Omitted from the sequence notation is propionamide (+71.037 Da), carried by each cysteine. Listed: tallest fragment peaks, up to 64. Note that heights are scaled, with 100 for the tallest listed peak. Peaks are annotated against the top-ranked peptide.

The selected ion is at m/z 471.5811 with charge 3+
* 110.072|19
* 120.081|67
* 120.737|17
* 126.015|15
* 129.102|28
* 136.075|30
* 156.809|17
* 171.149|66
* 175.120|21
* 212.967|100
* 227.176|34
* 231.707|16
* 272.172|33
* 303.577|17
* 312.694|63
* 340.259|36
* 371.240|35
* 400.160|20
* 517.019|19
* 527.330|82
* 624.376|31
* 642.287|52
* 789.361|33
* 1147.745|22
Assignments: y1 = 175.120 | y2 = 272.172 | y3 = 371.240 | y5 = 527.330 | y6 = 624.376 | y6^2 = 312.694 | b3 = 400.160 | b5 = 642.287 | b6 = 789.361 | immonium H = 110.072 | immonium F = 120.081
Proposed peptides:
- FDHLEFPGVVPR, 0.99
Modifications: none; Formula: C67H97N17O17; Precursor error: -2.4 ppm; Matched intensity: 52%; Bonds covered: 7 of 11; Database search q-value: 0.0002; Taxon: Bos taurus; Neutral mass: 1411.721 Da; Order not shown by the fragments: F1-H3, L4-E5, G8-V9

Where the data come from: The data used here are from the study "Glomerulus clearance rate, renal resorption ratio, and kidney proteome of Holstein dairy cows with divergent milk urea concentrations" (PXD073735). The sample material stems from Bos taurus. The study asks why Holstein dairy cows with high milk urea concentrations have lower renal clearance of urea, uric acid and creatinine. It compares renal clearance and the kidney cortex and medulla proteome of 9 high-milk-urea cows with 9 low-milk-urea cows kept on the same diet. Enzyme used for proteolysis: trypsin. The mass spectrometer used for acquisition was Q Exactive HF.